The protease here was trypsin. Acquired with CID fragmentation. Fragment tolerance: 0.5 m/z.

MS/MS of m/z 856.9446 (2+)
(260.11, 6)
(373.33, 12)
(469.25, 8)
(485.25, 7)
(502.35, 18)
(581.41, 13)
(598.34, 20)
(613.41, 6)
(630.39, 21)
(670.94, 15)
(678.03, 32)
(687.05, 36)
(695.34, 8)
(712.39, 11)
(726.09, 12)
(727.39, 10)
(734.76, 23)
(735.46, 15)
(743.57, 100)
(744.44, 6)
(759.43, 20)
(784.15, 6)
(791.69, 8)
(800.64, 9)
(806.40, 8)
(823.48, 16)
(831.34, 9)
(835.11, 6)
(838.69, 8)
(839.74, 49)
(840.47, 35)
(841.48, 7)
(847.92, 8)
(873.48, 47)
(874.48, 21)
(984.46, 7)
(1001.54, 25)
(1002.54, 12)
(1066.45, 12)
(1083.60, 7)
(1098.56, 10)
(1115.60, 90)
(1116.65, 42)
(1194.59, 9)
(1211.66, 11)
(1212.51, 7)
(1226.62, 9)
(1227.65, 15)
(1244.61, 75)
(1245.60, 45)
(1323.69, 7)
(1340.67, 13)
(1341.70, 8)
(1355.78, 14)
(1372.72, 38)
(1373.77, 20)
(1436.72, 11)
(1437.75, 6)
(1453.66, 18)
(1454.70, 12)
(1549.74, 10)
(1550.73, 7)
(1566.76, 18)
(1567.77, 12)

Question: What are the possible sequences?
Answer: LNIQENQNEQEIIK, 99%

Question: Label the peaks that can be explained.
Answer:
y(12)^2	743.57
y(9)	1115.60
y(10)	1244.61
y(7)	873.48
y(10) M+1	1245.60
y(9) M+1	1116.65
y(11)	1372.72
y(11)^2	687.05
b(7)	840.47
y(11)-H2O^2	678.03
y(8)	1001.54
y(7) M+1	874.48
y(5)	630.39
y(6)	759.43
y(11) M+1	1373.77
b(5)	598.34
b(12)	1453.66
y(4)	502.35
b(13)	1566.76
b(7)-NH3	823.48
y(10)-NH3	1227.65
b(11)	1340.67
b(5)-NH3	581.41
b(9)-NH3	1066.45
y(8) M+1	1002.54
y(3)	373.33
b(13) M+1	1567.77
b(12) M+1	1454.70
b(10)	1211.66
b(6)	712.39
b(12)-NH3	1436.72
y(9)-NH3	1098.56
b(13)-NH3	1549.74
y(13)^2	800.64
y(10)-H2O	1226.62
b(10)-NH3	1194.59
b(6)-NH3	695.34
b(11) M+1	1341.70
b(4)	469.25
precursor-H2O^2	847.92
y(8)-NH3	984.46
b(13)-NH3 M+1	1550.73
b(9)	1083.60
y(4)-NH3	485.25
b(11)-NH3	1323.69
b(7) M+1	841.48
b(10) M+1	1212.51
b(12)-NH3 M+1	1437.75
y(2)	260.11
y(5)-NH3	613.41